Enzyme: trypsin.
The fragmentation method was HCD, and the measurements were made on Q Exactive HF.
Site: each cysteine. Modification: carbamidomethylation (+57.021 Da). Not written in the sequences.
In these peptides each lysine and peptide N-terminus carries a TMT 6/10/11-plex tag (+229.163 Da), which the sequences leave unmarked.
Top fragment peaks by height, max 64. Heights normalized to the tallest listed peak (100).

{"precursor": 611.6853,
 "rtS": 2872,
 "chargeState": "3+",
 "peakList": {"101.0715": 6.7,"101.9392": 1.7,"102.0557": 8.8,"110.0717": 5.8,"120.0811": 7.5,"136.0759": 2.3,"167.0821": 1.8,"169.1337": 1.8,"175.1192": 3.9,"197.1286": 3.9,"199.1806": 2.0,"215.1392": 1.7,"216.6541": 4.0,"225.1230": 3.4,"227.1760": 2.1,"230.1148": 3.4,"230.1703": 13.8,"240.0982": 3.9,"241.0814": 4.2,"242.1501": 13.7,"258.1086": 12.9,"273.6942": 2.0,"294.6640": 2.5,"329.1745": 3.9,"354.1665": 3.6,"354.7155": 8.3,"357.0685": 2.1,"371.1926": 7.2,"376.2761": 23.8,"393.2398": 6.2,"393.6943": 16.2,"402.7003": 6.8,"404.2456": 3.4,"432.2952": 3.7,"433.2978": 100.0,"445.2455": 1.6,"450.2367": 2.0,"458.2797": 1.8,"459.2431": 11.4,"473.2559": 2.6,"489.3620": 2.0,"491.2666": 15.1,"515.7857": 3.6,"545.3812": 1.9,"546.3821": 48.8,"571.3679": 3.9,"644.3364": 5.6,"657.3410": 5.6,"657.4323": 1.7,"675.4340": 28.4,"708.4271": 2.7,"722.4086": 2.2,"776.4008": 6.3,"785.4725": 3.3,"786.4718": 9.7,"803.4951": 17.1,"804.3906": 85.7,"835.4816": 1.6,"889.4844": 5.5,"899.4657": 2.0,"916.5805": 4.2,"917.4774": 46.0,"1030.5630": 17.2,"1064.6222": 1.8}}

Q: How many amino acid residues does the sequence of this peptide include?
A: A total of 13 residues.

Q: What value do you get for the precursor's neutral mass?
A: It comes to 1832.034 Da, via (m/z − 1.00728) × 3.

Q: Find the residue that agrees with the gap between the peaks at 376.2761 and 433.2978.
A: The spacing of 57.0217 matches glycine (G), whose residue mass is 57.0215.

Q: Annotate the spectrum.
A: 376.2761 is y1+ | 433.2978 is y2+ | 546.3821 is y3+ | 273.6942 is y3++ | 491.2666 is b3+ | 804.3906 is b6+ | 917.4774 is b7+ | 1030.5630 is b8+ | 785.4725 is y5-H2O+ | 393.2398 is y5-H2O++ | 473.2559 is b3-H2O+ | 657.3410 is b5-H2O+ | 899.4657 is b7-H2O+ | 776.4008 is a6+ | 889.4844 is a7+ | 199.1806 is IL-CO internal | 227.1760 is IL internal | 230.1148 is QE-CO internal | 240.0982 is QE-H2O internal | 242.1501 is LQ internal | 258.1086 is QE internal | 371.1926 is LQE internal | 101.0715 is Imm-Q | 102.0557 is Imm-E | 230.1703 is tag ion

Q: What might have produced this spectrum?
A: SSSPSEILQELGK - confident